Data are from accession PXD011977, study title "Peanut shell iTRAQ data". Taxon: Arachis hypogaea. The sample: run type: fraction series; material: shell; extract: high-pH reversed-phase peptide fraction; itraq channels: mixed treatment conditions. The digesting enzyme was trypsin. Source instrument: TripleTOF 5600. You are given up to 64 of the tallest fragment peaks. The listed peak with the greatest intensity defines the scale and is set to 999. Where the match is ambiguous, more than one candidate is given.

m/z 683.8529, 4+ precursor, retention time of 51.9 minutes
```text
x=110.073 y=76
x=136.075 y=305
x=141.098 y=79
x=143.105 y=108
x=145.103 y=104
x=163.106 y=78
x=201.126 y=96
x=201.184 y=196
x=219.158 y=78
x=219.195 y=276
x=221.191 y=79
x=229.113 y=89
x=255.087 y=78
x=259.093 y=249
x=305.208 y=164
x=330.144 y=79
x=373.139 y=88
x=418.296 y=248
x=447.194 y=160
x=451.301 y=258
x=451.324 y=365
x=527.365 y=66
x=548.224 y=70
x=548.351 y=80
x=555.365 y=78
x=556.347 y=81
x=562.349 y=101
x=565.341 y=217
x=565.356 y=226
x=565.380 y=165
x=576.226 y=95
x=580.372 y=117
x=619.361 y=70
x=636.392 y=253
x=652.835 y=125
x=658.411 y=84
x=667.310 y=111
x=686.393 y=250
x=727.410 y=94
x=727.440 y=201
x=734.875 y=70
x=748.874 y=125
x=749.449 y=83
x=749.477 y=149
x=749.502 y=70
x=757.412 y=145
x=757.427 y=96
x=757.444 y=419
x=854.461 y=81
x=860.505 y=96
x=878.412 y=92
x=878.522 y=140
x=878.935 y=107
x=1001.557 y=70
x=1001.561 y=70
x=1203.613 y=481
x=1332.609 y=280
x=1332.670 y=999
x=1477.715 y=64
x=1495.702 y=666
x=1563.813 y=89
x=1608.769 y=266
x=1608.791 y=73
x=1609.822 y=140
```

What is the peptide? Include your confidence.
[iTRAQ8plex]-IHMAPFSDEYLFVEIANK[iTRAQ8plex]
Assignment confidence: 0.99

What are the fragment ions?
451.324  y1
565.356  y2
636.392  y3
749.477  y4
878.522  y5
418.296  b1
555.365  b2
686.393  b3
757.427  b4
1001.557  b6
1203.613  b8
1332.670  b9
1495.702  b10
1608.791  b11
619.361  y3-NH3
860.505  y5-H2O
1477.715  b10-H2O
527.365  a2
658.411  a3
576.226  int(PFSDE)
110.073  immonium H
136.075  immonium Y

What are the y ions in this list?
y1, y2, y3, y4 and y5.

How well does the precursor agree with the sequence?
The theoretical value, m/z 683.8699, yields a relative error of -24.9 ppm.

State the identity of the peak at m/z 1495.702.
The ion at m/z 1495.702 is b10, corresponding to the first 10 residues (IHMAPFSDEY), charge 1+.

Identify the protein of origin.
type I protein arginine methyltransferase (Ahy_A04g020799, A0A445DIK1), residues 303 to 320.